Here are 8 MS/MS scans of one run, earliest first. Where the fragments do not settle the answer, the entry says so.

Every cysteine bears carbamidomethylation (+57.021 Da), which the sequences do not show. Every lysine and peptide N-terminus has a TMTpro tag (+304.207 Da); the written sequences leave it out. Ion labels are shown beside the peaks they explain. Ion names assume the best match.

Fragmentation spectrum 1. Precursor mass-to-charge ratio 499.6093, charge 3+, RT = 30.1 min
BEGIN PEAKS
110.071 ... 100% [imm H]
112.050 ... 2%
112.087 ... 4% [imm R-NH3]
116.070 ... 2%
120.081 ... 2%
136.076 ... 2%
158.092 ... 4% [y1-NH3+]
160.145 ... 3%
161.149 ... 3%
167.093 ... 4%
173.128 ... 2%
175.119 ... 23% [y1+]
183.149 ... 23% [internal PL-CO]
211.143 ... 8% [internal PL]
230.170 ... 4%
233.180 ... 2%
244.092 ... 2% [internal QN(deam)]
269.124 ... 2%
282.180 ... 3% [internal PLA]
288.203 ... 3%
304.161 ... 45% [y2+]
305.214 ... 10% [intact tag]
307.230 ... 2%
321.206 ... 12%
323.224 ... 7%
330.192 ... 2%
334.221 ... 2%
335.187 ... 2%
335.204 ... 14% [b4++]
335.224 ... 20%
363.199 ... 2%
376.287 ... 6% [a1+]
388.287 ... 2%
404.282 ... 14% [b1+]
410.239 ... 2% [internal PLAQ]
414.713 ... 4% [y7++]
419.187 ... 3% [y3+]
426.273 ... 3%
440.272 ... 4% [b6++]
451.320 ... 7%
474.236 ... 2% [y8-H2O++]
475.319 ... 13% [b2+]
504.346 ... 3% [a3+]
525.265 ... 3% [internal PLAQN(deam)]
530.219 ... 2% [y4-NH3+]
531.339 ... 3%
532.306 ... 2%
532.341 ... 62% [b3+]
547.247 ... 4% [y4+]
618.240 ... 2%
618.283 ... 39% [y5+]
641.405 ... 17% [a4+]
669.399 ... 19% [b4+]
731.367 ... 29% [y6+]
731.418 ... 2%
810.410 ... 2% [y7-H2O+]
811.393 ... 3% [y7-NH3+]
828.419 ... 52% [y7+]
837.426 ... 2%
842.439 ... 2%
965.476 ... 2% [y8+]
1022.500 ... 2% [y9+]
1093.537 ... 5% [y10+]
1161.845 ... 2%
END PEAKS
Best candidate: VAGHPLAQN(deam)ER
Match probability: 99%
Precursor mass error: -0.5 ppm
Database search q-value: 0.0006

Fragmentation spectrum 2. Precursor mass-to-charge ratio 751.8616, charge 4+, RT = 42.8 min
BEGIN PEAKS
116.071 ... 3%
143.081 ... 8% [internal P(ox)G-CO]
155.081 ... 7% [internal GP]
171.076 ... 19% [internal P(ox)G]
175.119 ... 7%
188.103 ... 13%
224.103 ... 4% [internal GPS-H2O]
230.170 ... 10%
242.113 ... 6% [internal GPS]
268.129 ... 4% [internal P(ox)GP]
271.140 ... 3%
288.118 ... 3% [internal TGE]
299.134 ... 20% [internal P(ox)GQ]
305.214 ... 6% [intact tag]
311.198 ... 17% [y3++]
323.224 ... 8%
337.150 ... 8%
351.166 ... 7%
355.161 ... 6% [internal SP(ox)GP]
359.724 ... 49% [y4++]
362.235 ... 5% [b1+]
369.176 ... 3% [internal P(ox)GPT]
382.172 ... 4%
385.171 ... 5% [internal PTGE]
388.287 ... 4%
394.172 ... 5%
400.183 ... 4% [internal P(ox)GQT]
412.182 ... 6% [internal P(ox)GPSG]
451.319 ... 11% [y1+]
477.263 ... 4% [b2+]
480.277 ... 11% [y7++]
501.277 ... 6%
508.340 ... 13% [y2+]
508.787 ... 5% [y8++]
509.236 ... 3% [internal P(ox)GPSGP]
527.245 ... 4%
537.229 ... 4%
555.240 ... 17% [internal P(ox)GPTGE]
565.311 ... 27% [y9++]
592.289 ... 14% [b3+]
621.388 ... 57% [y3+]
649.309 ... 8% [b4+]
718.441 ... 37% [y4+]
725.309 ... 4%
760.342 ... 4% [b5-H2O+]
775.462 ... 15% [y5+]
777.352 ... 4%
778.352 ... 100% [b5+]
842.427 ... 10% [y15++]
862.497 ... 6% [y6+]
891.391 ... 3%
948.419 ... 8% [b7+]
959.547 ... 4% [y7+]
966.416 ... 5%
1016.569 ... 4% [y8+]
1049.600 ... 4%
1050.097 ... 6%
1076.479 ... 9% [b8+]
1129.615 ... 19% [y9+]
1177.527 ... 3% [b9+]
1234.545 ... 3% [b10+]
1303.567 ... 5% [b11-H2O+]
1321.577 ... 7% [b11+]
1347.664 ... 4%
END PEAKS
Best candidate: GDDGEP(ox)GQTGSP(ox)GPTGEP(ox)GPSGPP(ox)GK
Match probability: 70%

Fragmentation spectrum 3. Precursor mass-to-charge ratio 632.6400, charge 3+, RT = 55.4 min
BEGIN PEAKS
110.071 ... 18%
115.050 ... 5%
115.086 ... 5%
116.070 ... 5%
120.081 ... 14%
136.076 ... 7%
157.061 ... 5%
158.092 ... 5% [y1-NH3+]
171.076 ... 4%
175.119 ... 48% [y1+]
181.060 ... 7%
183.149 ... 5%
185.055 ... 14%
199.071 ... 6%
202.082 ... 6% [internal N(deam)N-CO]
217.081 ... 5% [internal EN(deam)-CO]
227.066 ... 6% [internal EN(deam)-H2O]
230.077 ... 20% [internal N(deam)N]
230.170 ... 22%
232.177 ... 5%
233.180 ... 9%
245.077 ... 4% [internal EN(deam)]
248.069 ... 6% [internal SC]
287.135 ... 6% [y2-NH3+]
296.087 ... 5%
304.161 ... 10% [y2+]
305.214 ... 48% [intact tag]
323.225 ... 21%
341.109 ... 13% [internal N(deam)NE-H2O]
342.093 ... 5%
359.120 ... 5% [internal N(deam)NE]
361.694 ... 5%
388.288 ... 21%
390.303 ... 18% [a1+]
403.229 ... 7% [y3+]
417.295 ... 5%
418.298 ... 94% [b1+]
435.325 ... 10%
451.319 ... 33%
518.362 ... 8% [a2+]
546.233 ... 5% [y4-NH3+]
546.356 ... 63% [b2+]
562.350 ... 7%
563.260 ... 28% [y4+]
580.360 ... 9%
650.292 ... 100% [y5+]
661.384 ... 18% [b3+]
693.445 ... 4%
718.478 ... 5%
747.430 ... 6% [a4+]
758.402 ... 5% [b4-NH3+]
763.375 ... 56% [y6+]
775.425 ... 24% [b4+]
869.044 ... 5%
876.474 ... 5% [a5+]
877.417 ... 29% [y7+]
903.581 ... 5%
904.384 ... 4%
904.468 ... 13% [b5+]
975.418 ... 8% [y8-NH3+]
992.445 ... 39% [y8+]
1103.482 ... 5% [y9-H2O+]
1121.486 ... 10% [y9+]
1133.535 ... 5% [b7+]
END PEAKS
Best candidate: LQN(deam)NEN(deam)NISCVER
Match probability: 80%
Other candidates: LQN(deam)NENN(deam)ISCVER (prob. 10%)
The fragments leave the site open.

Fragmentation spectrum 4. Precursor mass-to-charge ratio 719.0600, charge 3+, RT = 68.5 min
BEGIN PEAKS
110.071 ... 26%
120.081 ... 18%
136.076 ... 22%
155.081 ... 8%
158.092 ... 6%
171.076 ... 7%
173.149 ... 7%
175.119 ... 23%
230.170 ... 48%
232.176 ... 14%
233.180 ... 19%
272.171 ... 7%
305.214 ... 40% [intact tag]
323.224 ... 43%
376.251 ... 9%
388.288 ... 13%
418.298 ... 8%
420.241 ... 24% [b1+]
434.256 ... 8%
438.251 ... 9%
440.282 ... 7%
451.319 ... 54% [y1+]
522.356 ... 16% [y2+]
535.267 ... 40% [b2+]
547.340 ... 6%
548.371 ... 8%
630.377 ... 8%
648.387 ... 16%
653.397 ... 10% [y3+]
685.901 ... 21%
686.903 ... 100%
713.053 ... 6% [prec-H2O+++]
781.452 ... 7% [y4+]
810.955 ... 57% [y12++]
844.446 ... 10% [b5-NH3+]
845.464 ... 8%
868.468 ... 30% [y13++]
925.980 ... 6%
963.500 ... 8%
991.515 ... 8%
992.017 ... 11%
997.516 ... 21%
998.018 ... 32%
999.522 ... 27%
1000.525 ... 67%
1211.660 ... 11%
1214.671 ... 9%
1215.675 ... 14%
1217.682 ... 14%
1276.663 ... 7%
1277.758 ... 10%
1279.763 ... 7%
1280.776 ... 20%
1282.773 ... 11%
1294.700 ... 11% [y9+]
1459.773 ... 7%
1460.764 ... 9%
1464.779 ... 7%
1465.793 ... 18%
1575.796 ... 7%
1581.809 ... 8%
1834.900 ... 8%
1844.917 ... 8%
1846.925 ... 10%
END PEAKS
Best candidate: DN(deam)GIRPSSLEQMAK
Match probability: 99%
Precursor mass error: -0.8 ppm
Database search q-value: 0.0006

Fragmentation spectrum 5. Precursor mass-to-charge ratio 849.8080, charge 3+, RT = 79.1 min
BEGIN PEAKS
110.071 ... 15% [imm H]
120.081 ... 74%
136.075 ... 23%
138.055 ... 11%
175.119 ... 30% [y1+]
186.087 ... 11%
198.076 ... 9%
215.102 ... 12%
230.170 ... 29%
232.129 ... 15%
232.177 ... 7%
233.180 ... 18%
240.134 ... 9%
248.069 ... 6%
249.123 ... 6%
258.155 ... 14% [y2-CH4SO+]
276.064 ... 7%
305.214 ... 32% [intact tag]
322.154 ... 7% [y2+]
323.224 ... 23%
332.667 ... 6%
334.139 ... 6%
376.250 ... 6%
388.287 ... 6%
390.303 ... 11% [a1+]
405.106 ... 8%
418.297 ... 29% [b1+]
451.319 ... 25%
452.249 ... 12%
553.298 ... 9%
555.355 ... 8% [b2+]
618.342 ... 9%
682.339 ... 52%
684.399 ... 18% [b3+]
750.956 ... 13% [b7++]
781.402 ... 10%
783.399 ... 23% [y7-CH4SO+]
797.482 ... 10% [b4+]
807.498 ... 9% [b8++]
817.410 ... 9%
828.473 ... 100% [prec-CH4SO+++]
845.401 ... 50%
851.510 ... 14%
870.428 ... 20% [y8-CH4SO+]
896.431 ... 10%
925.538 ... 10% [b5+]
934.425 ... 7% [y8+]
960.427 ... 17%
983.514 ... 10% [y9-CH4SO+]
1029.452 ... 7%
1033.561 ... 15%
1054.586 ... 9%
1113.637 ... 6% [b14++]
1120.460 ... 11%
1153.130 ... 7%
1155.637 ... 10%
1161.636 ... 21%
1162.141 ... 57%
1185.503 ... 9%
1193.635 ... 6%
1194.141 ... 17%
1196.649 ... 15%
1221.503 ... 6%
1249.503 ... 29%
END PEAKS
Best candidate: LHELQE(me)KLSPLGEEM(ox)R
Match probability: 85%
Precursor mass error: -0.1 ppm
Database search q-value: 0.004

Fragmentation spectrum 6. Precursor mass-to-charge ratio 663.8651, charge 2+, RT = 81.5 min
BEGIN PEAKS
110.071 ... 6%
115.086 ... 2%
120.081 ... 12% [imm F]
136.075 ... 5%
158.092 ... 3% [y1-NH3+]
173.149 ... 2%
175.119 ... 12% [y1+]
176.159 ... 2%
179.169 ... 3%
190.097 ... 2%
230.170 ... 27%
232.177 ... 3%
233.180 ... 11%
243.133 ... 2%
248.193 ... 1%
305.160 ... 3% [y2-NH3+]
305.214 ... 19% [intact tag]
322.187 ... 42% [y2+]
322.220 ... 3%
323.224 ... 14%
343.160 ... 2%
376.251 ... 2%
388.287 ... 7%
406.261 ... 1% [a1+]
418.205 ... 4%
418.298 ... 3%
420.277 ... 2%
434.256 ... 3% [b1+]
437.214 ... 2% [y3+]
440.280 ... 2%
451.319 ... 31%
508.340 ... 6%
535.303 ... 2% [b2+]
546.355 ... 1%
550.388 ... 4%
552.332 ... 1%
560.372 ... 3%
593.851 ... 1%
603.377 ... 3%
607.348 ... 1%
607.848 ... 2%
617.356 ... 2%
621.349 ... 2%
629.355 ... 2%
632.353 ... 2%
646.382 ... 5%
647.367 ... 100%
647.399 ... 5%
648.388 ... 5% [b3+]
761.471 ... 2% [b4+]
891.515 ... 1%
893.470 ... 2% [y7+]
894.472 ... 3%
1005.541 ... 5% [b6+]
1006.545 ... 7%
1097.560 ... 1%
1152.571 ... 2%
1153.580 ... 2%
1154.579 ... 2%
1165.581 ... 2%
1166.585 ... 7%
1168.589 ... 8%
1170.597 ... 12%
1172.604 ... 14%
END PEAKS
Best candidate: ETLLQ(deam)DFR
Match probability: 99%
Precursor mass error: +0.4 ppm
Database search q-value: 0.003

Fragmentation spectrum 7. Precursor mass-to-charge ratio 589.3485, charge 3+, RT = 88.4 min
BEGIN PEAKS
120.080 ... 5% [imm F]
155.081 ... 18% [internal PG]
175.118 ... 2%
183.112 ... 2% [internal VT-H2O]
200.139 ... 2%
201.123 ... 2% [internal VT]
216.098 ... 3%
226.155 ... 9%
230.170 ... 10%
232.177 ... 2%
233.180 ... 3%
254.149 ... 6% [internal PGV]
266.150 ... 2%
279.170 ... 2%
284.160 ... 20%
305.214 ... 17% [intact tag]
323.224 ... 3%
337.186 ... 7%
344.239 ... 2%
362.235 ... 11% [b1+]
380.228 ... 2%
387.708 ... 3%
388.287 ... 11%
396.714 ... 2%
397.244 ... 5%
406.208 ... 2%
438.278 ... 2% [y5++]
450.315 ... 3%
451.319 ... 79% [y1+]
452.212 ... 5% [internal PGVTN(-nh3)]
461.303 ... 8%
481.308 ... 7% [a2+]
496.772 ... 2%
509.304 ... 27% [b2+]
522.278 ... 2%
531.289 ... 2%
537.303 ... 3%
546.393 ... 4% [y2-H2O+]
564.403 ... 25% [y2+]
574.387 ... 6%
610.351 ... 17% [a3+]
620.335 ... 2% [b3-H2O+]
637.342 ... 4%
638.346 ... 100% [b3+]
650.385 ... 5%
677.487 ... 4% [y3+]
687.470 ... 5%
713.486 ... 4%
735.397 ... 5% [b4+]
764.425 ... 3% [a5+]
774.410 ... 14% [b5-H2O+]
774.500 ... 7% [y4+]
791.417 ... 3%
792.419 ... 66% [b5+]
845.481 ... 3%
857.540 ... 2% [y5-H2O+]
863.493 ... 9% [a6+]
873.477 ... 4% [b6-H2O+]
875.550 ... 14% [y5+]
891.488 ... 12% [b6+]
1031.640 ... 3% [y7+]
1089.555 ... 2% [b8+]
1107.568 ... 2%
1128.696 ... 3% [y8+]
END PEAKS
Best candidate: GFEPGVTN(-nh3)ILK
Match probability: 75%

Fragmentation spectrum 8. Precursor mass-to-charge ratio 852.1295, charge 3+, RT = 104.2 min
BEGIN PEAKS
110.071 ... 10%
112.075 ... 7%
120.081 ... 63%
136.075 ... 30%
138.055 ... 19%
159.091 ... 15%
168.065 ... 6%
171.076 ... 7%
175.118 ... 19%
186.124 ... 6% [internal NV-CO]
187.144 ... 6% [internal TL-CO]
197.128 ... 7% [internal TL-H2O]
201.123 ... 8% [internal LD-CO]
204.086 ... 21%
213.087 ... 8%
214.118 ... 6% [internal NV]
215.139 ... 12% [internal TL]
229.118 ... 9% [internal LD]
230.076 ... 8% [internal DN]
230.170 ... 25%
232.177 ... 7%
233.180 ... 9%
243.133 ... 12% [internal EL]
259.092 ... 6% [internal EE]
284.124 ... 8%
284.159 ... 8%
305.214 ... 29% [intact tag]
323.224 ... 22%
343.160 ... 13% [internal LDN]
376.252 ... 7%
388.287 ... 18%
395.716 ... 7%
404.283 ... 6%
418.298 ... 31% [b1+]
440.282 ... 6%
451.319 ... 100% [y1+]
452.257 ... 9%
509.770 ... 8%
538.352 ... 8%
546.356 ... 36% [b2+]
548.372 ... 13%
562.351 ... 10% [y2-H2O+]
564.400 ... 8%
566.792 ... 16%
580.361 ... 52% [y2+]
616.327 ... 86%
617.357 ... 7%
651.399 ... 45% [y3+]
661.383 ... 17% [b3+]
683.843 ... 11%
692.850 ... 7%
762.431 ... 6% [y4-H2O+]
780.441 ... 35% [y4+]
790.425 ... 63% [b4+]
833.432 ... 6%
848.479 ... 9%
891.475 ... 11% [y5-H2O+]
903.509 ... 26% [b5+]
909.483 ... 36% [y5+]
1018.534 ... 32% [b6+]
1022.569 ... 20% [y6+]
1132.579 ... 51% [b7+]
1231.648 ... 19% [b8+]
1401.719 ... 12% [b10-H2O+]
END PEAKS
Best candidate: LQN(deam)ELDNVSTLLEEAEK
Match probability: 98%
Precursor mass error: -0.2 ppm
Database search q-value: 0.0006

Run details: The sample was sourced from Homo sapiens. Digestion of the proteins employed trypsin. Measured on Orbitrap Exploris 480 (HCD).